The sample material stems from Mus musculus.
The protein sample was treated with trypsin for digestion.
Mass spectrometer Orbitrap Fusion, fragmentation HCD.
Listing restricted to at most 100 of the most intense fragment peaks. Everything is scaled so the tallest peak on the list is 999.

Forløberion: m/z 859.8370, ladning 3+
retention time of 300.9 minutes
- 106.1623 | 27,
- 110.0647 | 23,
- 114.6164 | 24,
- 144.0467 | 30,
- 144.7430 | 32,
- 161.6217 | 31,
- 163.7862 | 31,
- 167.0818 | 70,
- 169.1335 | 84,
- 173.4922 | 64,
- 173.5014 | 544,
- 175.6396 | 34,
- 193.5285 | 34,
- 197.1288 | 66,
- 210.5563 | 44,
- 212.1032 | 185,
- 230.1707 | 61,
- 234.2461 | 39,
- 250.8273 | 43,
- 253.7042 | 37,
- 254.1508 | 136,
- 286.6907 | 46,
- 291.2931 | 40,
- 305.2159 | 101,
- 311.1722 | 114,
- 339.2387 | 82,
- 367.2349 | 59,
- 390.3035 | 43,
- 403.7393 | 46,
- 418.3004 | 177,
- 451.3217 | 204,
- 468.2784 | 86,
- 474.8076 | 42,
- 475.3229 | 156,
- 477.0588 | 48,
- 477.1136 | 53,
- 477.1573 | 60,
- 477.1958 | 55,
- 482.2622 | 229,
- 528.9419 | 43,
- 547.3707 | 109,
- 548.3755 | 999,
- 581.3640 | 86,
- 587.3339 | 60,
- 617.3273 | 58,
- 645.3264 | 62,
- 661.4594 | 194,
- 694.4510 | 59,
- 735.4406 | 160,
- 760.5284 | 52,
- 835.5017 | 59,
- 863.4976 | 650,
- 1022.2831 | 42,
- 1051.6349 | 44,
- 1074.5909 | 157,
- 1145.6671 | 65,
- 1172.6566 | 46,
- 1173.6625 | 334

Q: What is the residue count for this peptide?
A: It contains 18 residues.

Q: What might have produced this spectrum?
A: (+304.21)-IGPYQPNVPVGIDYVIPK(+304.21)
Confidence: 0.99

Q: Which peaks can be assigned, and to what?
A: 548.38 [y2] | 863.50 [b5] | 1173.66 [b8] | 482.26 [int PVGID] | 451.32 [y1] | 661.46 [y3] | 212.10 [int PN] | 418.30 [b1] | 735.44 [b4] | 1074.59 [b7] | 475.32 [b2] | 254.15 [int PVG] | 311.17 [int PNV] | 305.22 [intact tag] | 169.13 [int VP-CO] | 197.13 [int VP] | 1145.67 [a8] | 645.33 [int PVGIDY] | 835.50 [a5] | 367.23 [int PVGI] | 760.53 [y4] | 390.30 [a1]

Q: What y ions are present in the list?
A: y1, y2, y3 and y4.